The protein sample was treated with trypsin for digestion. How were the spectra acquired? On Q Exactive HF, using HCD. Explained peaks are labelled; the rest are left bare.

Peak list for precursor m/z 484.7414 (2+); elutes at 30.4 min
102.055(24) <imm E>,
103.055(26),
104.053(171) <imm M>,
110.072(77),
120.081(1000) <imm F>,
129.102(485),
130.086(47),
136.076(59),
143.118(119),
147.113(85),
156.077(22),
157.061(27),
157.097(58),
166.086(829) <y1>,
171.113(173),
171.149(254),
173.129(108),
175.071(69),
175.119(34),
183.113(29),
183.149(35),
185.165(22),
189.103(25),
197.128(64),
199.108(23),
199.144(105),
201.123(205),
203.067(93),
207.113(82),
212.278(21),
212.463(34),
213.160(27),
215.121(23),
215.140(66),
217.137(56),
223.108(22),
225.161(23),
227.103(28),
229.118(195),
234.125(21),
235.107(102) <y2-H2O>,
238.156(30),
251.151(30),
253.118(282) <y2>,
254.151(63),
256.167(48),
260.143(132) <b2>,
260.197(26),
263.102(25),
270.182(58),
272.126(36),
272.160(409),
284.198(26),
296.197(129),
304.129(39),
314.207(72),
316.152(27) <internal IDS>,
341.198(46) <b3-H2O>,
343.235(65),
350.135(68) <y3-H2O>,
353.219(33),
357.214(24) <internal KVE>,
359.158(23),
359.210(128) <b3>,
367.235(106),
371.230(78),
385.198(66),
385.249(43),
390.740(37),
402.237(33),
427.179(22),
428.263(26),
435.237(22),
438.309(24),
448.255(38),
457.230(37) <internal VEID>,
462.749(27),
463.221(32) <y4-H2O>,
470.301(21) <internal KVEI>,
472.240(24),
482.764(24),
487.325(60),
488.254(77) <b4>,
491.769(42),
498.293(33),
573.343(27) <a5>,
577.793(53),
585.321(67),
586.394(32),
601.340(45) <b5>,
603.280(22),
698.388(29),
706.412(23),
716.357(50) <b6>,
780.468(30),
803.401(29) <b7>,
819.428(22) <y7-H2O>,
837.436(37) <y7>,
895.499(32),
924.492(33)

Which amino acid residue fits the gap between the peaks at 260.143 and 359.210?
Taking the difference yields 99.067, in agreement with valine (V), residue mass 99.068.

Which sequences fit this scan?
* MKVEIDSF: 0.99

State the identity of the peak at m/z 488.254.
m/z 488.254 is identified as b4, representing the first 4 residues (MKVE), charge 1+.